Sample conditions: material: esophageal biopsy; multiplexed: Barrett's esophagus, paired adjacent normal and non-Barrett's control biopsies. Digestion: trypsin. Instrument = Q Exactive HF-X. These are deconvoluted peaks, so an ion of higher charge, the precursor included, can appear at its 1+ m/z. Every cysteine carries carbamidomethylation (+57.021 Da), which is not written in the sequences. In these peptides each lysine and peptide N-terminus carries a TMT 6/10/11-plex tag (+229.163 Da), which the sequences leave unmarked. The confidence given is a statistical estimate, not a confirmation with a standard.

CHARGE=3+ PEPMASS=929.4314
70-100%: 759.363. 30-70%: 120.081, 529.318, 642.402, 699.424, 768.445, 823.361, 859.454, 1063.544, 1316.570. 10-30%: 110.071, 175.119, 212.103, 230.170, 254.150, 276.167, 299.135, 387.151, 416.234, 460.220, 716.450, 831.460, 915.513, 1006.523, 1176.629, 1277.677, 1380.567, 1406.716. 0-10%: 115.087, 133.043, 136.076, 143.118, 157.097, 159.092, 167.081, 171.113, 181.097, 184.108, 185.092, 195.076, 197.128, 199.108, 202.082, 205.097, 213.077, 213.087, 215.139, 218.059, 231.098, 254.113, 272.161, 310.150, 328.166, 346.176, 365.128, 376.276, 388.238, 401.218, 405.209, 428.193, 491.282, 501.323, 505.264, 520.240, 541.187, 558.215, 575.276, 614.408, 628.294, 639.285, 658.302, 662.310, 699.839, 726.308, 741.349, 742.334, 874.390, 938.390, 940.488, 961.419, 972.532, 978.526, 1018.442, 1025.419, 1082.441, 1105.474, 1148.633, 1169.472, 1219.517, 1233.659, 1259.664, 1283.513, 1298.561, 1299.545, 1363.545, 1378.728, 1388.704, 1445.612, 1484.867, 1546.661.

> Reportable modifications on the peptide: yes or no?
Yes, specifically oxidation on M21.

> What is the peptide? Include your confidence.
#1 GELLGCFGLTEPNSGSDPSSM[Oxidation]ETR (very strong, 99%)

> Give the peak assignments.
120.081,imm(F)
133.043,imm(C(cam))
143.118,internal LG-CO
157.097,internal PS-CO
167.081,internal PS-H2O
171.113,internal LG
175.119,y1
184.108,internal PN-CO
185.092,internal PS
197.128,internal LT-H2O
202.082,internal NS
205.097,internal FG
212.103,internal PN
213.087,internal DP
215.139,internal LT
218.059,internal GC
230.170,tag ion
231.098,internal TE
254.150,internal GLT-H2O
272.161,internal GLT
276.167,y2
299.135,internal PNS
365.128,internal GCF
387.151,internal SDPS
388.238,a2
405.209,y3
416.234,b2
501.323,a3
529.318,b3
558.215,internal PNSGSD
575.276,y5-CH4SO
614.408,a4
642.402,b4
662.310,y6-CH4SO
699.424,b5
726.308,y6
759.363,y7-CH4SO
823.361,y7
831.460,a6
859.454,b6
874.390,y8-CH4SO
938.390,y8
961.419,y9-CH4SO
978.526,a7
1006.523,b7
1018.442,y10-CH4SO
1025.419,y9
1063.544,b8
1082.441,y10
1105.474,y11-CH4SO
1148.633,a9
1169.472,y11
1176.629,b9
1219.517,y12-CH4SO
1259.664,b10-H2O
1277.677,b10
1283.513,y12
1316.570,y13-CH4SO
1363.545,y13-NH3
1378.728,a11
1380.567,y13
1388.704,b11-H2O
1406.716,b11
1445.612,y14-CH4SO
1546.661,y15-CH4SO

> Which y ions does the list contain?
y1, y2, y3, y6, y7, y8, y9, y10, y11, y12 and y13.

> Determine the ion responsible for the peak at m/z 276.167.
mz=276.167; ion=y2; description=the last 2 residues (TR), charge 1+

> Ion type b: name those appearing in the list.
b2, b3, b4, b5, b6, b7, b8, b9, b10 and b11.

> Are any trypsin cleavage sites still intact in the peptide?
No site was missed.